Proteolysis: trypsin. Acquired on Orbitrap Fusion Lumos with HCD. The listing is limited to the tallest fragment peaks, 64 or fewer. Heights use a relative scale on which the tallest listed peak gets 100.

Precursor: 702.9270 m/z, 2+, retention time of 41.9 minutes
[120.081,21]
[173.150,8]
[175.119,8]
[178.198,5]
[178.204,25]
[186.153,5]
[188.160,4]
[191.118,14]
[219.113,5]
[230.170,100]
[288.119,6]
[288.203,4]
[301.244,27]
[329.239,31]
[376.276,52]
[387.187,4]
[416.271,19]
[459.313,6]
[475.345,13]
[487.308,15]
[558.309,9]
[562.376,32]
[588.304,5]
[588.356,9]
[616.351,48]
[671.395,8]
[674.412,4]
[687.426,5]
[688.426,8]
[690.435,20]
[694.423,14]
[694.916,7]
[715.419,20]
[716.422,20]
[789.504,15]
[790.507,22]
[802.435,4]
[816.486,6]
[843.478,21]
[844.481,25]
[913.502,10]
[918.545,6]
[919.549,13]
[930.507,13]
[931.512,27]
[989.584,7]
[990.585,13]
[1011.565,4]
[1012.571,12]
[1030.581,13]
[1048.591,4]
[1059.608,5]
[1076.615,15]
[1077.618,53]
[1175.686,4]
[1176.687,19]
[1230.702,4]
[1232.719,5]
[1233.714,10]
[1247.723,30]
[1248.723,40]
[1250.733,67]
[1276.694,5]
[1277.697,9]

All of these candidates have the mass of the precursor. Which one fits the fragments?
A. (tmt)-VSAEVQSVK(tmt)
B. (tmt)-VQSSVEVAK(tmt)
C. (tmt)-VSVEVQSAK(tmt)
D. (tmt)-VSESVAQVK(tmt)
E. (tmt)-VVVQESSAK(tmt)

A.

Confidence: very high
Labelled peaks:
376.276 y1
475.345 y2
562.376 y3
690.435 y4
789.504 y5
918.545 y6
989.584 y7
1076.615 y8
329.239 b1
416.271 b2
487.308 b3
616.351 b4
715.419 b5
843.478 b6
930.507 b7
1011.565 b8-H2O
301.244 a1
459.313 a3
588.356 a4
687.426 a5
288.119 SAE internal
387.187 SAEV internal
230.170 intact tag